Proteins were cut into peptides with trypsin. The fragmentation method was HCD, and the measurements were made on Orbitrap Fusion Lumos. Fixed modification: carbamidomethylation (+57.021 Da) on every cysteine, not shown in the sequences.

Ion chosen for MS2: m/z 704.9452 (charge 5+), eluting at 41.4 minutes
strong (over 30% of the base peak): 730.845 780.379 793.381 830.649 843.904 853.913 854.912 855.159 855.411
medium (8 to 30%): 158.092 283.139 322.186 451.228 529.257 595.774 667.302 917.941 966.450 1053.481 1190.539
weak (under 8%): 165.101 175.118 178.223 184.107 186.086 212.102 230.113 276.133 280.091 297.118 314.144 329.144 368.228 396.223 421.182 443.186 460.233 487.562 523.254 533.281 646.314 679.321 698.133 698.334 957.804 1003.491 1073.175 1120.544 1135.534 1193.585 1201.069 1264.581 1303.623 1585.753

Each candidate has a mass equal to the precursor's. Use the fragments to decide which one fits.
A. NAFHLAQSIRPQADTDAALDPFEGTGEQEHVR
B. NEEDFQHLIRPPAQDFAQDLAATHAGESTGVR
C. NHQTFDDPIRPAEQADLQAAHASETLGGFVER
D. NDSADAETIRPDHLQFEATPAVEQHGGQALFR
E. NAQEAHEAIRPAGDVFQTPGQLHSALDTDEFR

The answer is E, NAQEAHEAIRPAGDVFQTPGQLHSALDTDEFR. b and y ions that find a matching peak: 2 for A, 1 for B, 2 for C, 2 for D and 23 for E.

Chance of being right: 99%
Fragment matches: 158.092 [a2], 175.118 [y1], 186.086 [b2], 212.102 [internal QT-H2O], 230.113 [internal QT], 276.133 [internal FQ], 283.139 [internal PGQ], 297.118 [b3-NH3], 314.144 [b3], 322.186 [y2], 329.144 [internal AQE], 396.223 [internal PGQL], 443.186 [b4], 451.228 [y3], 487.562 [b14+++], 529.257 [y14+++], 533.281 [internal PGQLH], 595.774 [y10++], 667.302 [y5], 730.845 [b14++], 780.379 [b15++], 793.381 [y14++], 843.904 [y15++], 853.913 [b16++], 917.941 [b17++], 966.450 [y8], 1053.481 [y9], 1120.544 [b10], 1190.539 [y10], 1201.069 [y22++], 1303.623 [y11], 1585.753 [y14]